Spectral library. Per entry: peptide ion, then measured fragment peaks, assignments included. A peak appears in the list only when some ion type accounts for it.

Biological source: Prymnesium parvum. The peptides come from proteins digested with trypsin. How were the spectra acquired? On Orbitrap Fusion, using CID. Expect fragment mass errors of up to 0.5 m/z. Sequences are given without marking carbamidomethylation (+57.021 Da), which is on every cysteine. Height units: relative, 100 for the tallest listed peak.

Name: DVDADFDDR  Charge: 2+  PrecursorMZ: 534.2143
187.1	37	a2
215.1	37	b2
272.1	4	y2-H2O
290.2	6	y2
330.2	20	b3
370.0	42	y6++
401.2	15	b4
405.2	12	y3
516.2	33	b5
525.3	54	p-H2O++
552.3	10	y4
663.2	6	b6
667.5	23	y5
738.3	15	y6
853.4	100	y7
854.2	8	y7 iso1
Match confidence: near certain